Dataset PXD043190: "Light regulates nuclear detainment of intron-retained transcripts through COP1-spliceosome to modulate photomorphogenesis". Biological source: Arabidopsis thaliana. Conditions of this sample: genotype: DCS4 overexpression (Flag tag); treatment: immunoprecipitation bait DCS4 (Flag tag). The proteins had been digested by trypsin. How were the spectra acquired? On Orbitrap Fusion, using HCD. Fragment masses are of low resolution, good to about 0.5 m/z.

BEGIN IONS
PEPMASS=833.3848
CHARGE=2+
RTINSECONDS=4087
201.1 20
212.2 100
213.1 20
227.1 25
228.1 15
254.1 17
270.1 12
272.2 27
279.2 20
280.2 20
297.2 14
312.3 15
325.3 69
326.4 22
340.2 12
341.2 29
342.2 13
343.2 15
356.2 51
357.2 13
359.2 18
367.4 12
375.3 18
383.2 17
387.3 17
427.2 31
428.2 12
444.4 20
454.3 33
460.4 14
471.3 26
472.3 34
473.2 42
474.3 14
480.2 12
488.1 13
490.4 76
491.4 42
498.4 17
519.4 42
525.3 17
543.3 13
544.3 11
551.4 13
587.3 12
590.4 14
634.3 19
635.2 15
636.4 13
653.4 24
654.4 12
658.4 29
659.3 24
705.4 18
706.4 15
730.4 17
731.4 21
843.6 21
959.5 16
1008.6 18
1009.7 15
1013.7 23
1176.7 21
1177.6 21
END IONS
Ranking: {"AAESLADPEEYPNLF": "99%"}
Theoretical neutral mass: 1664.7570 Da; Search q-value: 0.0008; Specificity: one end was not made by the enzyme
Peaks accounted for: b(3)-H2O at 254.1; b(3) at 272.2; y(2) at 279.2; b(4)-H2O at 341.2; b(4) at 359.2; y(3)-H2O at 375.3; a(5) at 444.4; b(5)-H2O at 454.3; b(5) at 472.3; y(4)-NH3 at 473.2; y(4)-NH3 iso1 at 474.3; y(4) at 490.4; b(6)-H2O at 525.3; b(6) at 543.3; y(5) at 653.4; y(5) iso1 at 654.4; b(7) at 658.4; y(8) at 1008.6; b(11) or y(10)-H2O at 1176.7